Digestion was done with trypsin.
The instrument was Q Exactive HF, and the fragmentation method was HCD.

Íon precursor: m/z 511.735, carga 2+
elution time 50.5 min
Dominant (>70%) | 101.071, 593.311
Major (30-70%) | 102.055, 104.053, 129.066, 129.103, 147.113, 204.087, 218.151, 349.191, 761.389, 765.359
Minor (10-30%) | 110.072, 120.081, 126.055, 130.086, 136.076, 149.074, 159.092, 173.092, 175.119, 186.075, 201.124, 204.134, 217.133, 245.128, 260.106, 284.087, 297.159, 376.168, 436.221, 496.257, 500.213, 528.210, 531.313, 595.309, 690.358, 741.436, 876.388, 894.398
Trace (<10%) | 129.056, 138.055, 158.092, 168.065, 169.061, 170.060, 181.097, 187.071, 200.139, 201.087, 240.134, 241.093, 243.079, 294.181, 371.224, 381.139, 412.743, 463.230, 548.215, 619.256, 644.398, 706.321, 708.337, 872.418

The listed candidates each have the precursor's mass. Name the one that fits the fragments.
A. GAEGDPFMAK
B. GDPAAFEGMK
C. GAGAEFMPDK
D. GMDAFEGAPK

The answer is GAEGDPFMAK, option A. Number of matched b and y ions: 10 for A, 1 for B, 3 for C and 1 for D.

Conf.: 99%
Ions assigned: 101.071: a2; 102.055: E immonium; 104.053: M immonium; 120.081: F immonium; 129.066: b2; 129.103: y1-H2O; 130.086: y1-NH3; 147.113: y1; 169.061: int EG-H2O; 173.092: int AE-CO; 187.071: int EG; 200.139: y2-H2O; 201.087: int AE; 201.124: y2-NH3; 217.133: int PF-CO; 218.151: y2; 245.128: int PF; 297.159: y5²⁺; 349.191: y3; 376.168: int PFM; 496.257: y4; 593.311: y5; 708.337: y6; 765.359: y7; 876.388: y8-H2O; 894.398: y8